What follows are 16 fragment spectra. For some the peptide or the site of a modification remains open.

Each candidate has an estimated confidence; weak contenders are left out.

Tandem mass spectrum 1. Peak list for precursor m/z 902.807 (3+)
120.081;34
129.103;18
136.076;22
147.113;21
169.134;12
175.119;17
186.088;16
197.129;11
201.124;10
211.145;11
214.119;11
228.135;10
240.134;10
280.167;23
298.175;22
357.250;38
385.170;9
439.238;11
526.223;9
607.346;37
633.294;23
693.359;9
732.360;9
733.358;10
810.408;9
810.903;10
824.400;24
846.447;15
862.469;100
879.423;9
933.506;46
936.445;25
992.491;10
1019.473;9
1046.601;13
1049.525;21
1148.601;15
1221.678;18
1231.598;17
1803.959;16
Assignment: GDVNPPLMPAPAAPVTMIAPSAPLSYK at M+1
Confidence: very likely, 90%
Bond coverage: 7 of 26 | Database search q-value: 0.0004 | Organism: Trypanosoma brucei | Observed mass: 2705.399 Da (M+1 peak) | Order not fixed by the main ion series: G1-L7, P9-A10, P11-I18, P20-A22, P23-Y26
Assigned peaks: 129.103 = y1-H2O | 136.076 = imm Y | 147.113 = y1 | 240.134 = internal APA | 280.167 = internal PVT-H2O | 298.175 = internal PVT | 439.238 = internal PPLM | 607.346 = y5 | 693.359 = b7 | 824.400 = b8 | 862.469 = y8 | 933.506 = y9 | 992.491 = b10

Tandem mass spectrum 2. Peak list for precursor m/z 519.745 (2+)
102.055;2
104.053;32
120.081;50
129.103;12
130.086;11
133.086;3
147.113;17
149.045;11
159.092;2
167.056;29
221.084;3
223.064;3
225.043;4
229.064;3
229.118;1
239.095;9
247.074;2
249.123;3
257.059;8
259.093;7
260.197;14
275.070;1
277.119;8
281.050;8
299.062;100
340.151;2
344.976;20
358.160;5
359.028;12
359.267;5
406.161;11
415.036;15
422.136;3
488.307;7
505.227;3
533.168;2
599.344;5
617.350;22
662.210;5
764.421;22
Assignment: (fo)-DMFEEVLK
Confidence: very likely, 85%
Bond coverage: 6 of 7 | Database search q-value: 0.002 | Organism: Trypanosoma brucei | Observed mass: 1037.475 Da | Order not fixed by the main ion series: D1-M2
Assigned peaks: 102.055 = imm E | 104.053 = imm M | 120.081 = imm F | 129.103 = y1-H2O | 130.086 = y1-NH3 | 147.113 = y1 | 229.118 = internal EV | 247.074 = a2 | 249.123 = internal FE-CO | 257.059 = b2-H2O | 259.093 = internal EE | 260.197 = y2 | 275.070 = b2 | 277.119 = internal FE | 340.151 = internal EEV-H2O | 358.160 = internal EEV | 359.267 = y3 | 406.161 = internal FEE | 422.136 = b3 | 488.307 = y4 | 505.227 = internal FEEV | 533.168 = b4-H2O | 599.344 = y5-H2O | 617.350 = y5 | 662.210 = b5-H2O | 764.421 = y6

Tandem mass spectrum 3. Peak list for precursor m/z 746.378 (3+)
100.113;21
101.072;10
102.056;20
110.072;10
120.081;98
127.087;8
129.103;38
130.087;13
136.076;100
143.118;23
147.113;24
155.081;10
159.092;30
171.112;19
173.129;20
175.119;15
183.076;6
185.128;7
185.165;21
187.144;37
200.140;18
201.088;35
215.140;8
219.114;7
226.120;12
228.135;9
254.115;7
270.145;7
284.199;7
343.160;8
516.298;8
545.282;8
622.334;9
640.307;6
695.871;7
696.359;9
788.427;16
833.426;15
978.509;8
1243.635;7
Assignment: EAAEAVSSTFPDPIRLEFEK at M+1
Confidence: very likely, 90%
Bond coverage: 6 of 19 | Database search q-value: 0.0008 | Organism: Trypanosoma brucei | Observed mass: 2236.112 Da (M+1 peak) | Order not fixed by the main ion series: E1-A2, A3-V6, S7-T9, P11-D12, P13-E19
Assigned peaks: 102.056 = a1 | 120.081 = imm F | 129.103 = y1-H2O | 130.087 = y1-NH3 | 147.113 = y1 | 183.076 = b2-H2O | 201.088 = b2 | 254.115 = b3-H2O | 343.160 = internal AAEA | 516.298 = y8 2+ | 622.334 = y10 2+ | 695.871 = y11 2+ | 833.426 = y14 2+

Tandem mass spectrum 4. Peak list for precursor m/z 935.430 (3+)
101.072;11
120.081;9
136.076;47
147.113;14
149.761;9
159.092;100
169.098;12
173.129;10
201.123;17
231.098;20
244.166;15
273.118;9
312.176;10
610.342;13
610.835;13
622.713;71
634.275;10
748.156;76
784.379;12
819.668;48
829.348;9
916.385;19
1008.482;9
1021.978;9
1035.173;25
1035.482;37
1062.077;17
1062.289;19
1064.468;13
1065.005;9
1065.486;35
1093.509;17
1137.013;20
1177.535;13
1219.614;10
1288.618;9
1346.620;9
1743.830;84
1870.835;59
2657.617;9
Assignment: TEWNSGPATDPATQAVLFSC(cam)GYHHR at M+2
Confidence: likely, 75%
Competing matches: TEWNSGPATDPATQ(deam)AVLFSC(cam)GYHHR at M+1 - long shot, 10%
The 1 Da shift has two readings: isotope or deamidation.
Organism: Trypanosoma brucei | Observed mass: 2803.268 Da (M+2 peak)
Assigned peaks (first sequence): 101.072 = imm Q | 120.081 = imm F | 136.076 = imm Y | 159.092 = imm W | 231.098 = b2 | 312.176 = y2 | 829.348 = y6 | 916.385 = y7 | 1346.620 = y11 | 1743.830 = y15

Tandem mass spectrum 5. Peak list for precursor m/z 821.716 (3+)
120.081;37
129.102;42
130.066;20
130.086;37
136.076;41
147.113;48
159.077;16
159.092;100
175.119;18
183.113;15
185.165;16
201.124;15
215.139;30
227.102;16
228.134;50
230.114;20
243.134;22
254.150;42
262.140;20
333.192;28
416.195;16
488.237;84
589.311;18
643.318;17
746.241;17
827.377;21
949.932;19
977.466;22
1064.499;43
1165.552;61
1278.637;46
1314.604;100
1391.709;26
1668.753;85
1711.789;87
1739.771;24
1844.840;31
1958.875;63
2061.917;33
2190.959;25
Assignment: GTLEADWDFLPEKEIDDPEDK at M+1
Confidence: very likely, 90%
Bond coverage: 8 of 20 | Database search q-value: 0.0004 | Observed mass: 2462.126 Da (M+1 peak) | Order not fixed by the main ion series: G1-T2, A5-L10, P11-E14, I15-D17, P18-E19
Assigned peaks: 120.081 = imm F | 129.102 = y1-H2O | 130.086 = y1-NH3 | 147.113 = y1 | 159.077 = b2 | 159.092 = imm W | 254.150 = b3-H2O | 262.140 = y2 | 416.195 = y7 2+ | 488.237 = y4 | 1314.604 = y11 | 2061.917 = y17 | 2190.959 = y18

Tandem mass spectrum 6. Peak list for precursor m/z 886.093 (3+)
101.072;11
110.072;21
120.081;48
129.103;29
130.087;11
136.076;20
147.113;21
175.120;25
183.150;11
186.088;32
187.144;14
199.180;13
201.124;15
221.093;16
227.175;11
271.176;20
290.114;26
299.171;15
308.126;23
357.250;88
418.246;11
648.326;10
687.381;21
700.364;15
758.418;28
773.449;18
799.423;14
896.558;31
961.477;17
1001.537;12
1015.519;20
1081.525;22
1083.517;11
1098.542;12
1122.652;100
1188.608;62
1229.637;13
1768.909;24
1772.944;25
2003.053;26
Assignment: HAGC(cam)DN(deam)GGGQVFDIIDGHLLYAVAR
Confidence: long shot, 20%
Competing matches: HAGC(cam)DNGGGQVFDIIDGHLLYAVAR at M+1 - long shot, 10%
The 1 Da shift has two readings: isotope or deamidation.
Observed mass: 2655.257 Da
Assigned peaks (first sequence): 101.072 = imm Q | 110.072 = imm H | 120.081 = imm F | 136.076 = imm Y | 175.120 = y1

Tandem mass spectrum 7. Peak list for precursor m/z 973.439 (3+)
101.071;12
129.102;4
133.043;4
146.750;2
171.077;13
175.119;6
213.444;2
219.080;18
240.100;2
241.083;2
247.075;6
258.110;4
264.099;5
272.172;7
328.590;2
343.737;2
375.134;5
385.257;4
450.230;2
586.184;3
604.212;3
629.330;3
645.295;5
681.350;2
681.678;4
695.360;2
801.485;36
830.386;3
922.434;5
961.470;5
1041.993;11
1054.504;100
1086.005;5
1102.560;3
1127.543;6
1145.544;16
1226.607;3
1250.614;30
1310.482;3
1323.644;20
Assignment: DMQEQNSPAYQNASTPVPQGANHSSTR at M+3
Confidence: likely, 80%
Observed mass: 2917.295 Da (M+3 peak)
Assigned peaks: 101.071 = imm Q | 175.119 = y1 | 219.080 = a2 | 240.100 = internal QE-H2O | 247.075 = b2 | 258.110 = internal QE | 375.134 = b3 | 450.230 = y4 | 645.295 = internal PAYQNA | 1041.993 = y20 2+ | 1054.504 = y10 | 1250.614 = y12

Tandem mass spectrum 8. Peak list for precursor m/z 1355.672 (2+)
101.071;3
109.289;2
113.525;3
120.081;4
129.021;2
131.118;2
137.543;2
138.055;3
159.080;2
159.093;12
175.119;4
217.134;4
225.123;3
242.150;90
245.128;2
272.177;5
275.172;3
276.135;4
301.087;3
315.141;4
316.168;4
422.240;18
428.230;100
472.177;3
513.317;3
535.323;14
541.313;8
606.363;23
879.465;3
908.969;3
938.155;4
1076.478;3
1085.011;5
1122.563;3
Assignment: IQWLPFATNEQEQNEC(cam)IALFQK at M+3
Confidence: very likely, 85%
Bond coverage: 8 of 21 | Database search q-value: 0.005 | Organism: Trypanosoma brucei | Observed mass: 2709.329 Da (M+3 peak) | Order not fixed by the main ion series: I1-Q2, P5-Q13, N14-I17, Q21-K22
Assigned peaks: 101.071 = imm Q | 120.081 = imm F | 159.093 = imm W | 217.134 = internal PF-CO | 225.123 = b2-NH3 | 242.150 = b2 | 245.128 = internal PF | 275.172 = y2 | 276.135 = internal FQ | 316.168 = internal PFA | 422.240 = y3 | 428.230 = b3 | 513.317 = a4 | 535.323 = y4 | 541.313 = b4 | 606.363 = y5 | 1122.563 = y9

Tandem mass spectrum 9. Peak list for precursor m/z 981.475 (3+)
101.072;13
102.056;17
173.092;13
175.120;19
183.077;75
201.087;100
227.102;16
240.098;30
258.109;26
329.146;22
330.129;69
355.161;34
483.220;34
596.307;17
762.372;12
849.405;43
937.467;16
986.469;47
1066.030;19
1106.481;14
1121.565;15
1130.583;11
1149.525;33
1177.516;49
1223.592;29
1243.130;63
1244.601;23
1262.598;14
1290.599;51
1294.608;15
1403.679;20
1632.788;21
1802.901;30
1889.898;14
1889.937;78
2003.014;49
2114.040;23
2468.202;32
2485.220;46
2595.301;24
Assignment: SMISSLPPPYPSYQELYNTWHLC(cam)R at M+3
Confidence: toss-up, 60%
Observed mass: 2941.403 Da (M+3 peak)
Assigned peaks: 101.072 = imm Q | 102.056 = imm E | 175.120 = y1 | 986.469 = y7 | 1149.525 = y8 | 1244.601 = y9-H2O | 1262.598 = y9 | 1294.608 = b22-NH3 2+

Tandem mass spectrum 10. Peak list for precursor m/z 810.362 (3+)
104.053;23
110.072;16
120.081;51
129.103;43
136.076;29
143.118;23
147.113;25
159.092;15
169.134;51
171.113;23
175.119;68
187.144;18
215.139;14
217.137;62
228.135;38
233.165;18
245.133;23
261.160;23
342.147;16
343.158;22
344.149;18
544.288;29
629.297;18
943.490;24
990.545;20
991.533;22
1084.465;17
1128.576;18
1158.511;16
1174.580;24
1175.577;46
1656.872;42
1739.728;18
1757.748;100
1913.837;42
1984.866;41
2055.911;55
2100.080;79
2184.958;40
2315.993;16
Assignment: no confident match
Observed mass: 2428.064 Da

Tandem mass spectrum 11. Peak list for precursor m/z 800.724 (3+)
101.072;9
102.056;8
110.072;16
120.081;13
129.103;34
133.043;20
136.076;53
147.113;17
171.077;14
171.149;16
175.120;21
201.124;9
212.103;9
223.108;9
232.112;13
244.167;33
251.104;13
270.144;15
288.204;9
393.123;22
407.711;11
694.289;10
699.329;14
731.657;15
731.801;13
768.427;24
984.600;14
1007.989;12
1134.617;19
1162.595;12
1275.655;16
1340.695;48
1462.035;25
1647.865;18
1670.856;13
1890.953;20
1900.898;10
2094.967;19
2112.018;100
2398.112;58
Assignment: YSC(cam)VNEGTTILAEH(cam)PQGELPK
Confidence: long shot, 35%
Observed mass: 2399.150 Da
Assigned peaks: 101.072 = imm Q | 102.056 = imm E | 110.072 = imm H | 129.103 = y1-H2O | 133.043 = imm C(cam) | 136.076 = imm Y | 147.113 = y1 | 223.108 = a2 | 244.167 = y2 | 251.104 = b2 | 393.123 = b3-H2O | 768.427 = y7 | 1162.595 = y10 | 1275.655 = y11 | 1647.865 = y15 | 1890.953 = y17

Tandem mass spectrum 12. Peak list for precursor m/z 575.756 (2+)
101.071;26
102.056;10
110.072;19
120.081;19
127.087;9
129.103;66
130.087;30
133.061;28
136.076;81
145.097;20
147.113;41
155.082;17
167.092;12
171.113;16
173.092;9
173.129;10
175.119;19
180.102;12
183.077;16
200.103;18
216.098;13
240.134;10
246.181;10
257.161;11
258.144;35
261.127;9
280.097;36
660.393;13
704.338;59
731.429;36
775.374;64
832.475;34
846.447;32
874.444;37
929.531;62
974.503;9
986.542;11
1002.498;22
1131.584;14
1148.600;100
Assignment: AQNSEDILM(ox)N
Confidence: toss-up, 55%
Observed mass: 1149.497 Da
Assigned peaks: 101.071 = imm Q | 102.056 = imm E | 133.061 = y1 | 183.077 = b2-NH3 | 200.103 = b2 | 216.098 = y2-CH4SO | 280.097 = y2

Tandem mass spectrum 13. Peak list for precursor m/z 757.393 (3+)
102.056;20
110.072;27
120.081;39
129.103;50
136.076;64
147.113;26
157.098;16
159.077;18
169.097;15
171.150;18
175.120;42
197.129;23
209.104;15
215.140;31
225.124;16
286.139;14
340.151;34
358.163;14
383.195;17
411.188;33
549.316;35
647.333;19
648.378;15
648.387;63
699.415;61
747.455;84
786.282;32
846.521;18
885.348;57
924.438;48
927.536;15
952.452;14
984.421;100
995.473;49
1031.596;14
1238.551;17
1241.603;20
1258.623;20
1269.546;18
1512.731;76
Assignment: HALNLVVVNANEANYNNMLR at M+1
Confidence: very likely, 90%
Bond coverage: 10 of 19 | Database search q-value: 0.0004 | Organism: Trypanosoma brucei | Observed mass: 2269.157 Da (M+1 peak) | Order not fixed by the main ion series: H1-A2, L3-L5, N9-A10, N11-E12, N14-Y15, N16-L19
Assigned peaks: 102.056 = imm E | 110.072 = imm H | 136.076 = imm Y | 175.120 = y1 | 209.104 = b2 | 549.316 = b5 | 647.333 = y5 | 648.387 = b6 | 747.455 = b7 | 846.521 = b8 | 924.438 = y7 | 995.473 = y8 | 1031.596 = b10 | 1238.551 = y10

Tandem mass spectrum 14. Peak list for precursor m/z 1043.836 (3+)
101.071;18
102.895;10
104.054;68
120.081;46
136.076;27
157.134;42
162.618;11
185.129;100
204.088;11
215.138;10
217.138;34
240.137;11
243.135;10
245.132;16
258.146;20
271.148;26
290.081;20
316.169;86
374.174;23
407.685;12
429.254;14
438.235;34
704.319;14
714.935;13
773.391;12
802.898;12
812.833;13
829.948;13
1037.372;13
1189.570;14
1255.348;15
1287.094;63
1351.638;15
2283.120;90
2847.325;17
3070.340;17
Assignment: ALMLEC(cam)EGFEQYISGVILH(cam)DETVYQK
Confidence: long shot, 30%
Observed mass: 3128.486 Da
Assigned peaks: 101.071 = imm Q | 104.054 = imm M | 120.081 = imm F | 136.076 = imm Y | 157.134 = a2 | 185.129 = b2 | 215.138 = internal LE-CO | 217.138 = internal LM-CO | 243.135 = internal LE | 245.132 = internal LM | 258.146 = y2-NH3 | 290.081 = internal EC(cam) | 316.169 = b3 | 374.174 = internal MLE | 429.254 = b4 | 438.235 = y3 | 773.391 = y13 2+ | 829.948 = y14 2+ | 1189.570 = y9 | 2283.120 = y19

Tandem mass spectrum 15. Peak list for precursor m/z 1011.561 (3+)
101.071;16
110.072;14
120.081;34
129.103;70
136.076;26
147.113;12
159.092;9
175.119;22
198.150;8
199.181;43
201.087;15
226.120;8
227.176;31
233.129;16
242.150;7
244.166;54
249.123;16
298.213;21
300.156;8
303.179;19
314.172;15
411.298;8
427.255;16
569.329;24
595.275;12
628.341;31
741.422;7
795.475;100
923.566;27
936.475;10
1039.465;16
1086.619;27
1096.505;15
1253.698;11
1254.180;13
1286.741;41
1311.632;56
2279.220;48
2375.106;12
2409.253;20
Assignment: ILAEVVQ(deam)HTDVLAEQVSLYKPEVVVPR
Confidence: toss-up, 50%
Competing matches: ILAEVVQHTDVLAEQ(deam)VSLYKPEVVVPR - long shot, 30%; ILAEVVQHTDVLAEQVSLYKPEVVVPR at M+1 - long shot, 10%
The 1 Da shift has two readings: isotope or deamidation.
Organism: Trypanosoma brucei | Observed mass: 3031.661 Da
Assigned peaks (first sequence): 101.071 = imm Q | 110.072 = imm H | 136.076 = imm Y | 175.119 = y1 | 199.181 = a2 | 201.087 = internal AE | 227.176 = b2 | 298.213 = b3 | 300.156 = internal AEV | 314.172 = internal LAE | 427.255 = b4 | 795.475 = y7 | 923.566 = y8 | 1086.619 = y9 | 1254.180 = y22 2+ | 1286.741 = y11 | 2279.220 = y20

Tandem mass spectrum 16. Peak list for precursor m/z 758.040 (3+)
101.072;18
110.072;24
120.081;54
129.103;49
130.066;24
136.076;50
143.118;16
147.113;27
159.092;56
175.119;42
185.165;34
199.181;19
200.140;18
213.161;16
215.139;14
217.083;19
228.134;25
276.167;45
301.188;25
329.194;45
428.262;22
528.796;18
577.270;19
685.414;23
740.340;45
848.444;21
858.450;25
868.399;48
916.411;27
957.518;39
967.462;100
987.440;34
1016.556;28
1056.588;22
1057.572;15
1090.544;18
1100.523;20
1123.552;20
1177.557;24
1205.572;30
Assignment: DPHIIAGGSWNGVVQYWDTR at M+1
Confidence: very likely, 90%
Bond coverage: 8 of 19 | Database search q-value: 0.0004 | Organism: Trypanosoma brucei | Observed mass: 2271.098 Da (M+1 peak) | Order not fixed by the main ion series: D1-N11, W17-D18
Assigned peaks: 101.072 = imm Q | 110.072 = imm H | 136.076 = imm Y | 159.092 = imm W | 175.119 = y1 | 276.167 = y2 | 577.270 = y4 | 740.340 = y5 | 868.399 = y6 | 967.462 = y7 | 1123.552 = y9 | 1205.572 = b12

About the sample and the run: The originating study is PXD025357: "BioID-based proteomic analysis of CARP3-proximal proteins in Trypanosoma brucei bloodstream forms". The origin of the sample is Trypanosoma brucei. Protein cleavage by trypsin. Instrument: Q Exactive. Note that fragments of known charge are reported as if singly charged.